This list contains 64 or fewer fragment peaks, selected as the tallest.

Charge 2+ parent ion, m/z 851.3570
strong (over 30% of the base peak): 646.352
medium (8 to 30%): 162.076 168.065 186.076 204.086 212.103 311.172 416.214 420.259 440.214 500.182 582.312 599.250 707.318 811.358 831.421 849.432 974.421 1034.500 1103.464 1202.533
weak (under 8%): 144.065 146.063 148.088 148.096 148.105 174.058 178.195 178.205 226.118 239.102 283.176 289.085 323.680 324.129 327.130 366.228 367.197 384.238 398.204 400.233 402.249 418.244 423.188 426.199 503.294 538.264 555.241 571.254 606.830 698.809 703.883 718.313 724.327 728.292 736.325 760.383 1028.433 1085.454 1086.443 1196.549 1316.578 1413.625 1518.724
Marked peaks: 239.102 -> y2 +YG | 367.197 -> y3 +K | 538.264 -> y5 +GN | 724.327 -> y7 +GE | 811.358 -> y8 +S | 974.421 -> y9 +Y | 1103.464 -> y10 +E | 1202.533 -> y11 +V | 1316.578 -> y12 +N | 1413.625 -> y13 +P | 707.318 -> y13(2+) | 174.058 -> b1 +[+42.0106]-M | 289.085 -> b2 +D | 500.182 -> b4 +PN | 599.250 -> b5 +V | 728.292 -> b6 +E | 1085.454 -> y10-H2O | 1086.443 -> y10-NH3 | 698.809 -> y13-NH3(2+) | 146.063 -> a1 | 571.254 -> a5 | 311.172 -> PNV internal | 327.130 -> DPN internal | 426.199 -> DPNV internal | 440.214 -> PNVE internal
Matches: {"[+42.0106]-MDPNVEYSGEGNKYG": "99%"}
Chemical formula: C72H104N18O28S
Calculated monoisotopic mass: 1700.6988 Da
Precursor error: +0.4 ppm
Backbone bonds with an ion: 11 of 14
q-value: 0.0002
From protein: Uncharacterized protein (LOC112289049, A0A2K1JTI2)
Position in protein: 1-15
Species: Physcomitrium patens
Observed mass: 1700.699 Da
Order not shown by the fragments: G9-E10, G11-N12, Y14-G15

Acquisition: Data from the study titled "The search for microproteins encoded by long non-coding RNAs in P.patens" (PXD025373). The sample was obtained from Physcomitrium patens. Experimental condition: material: gametophore; extract: endogenous peptides. Measurement was carried out with no protease digestion. Instrument: Q Exactive HF; fragmentation: HCD.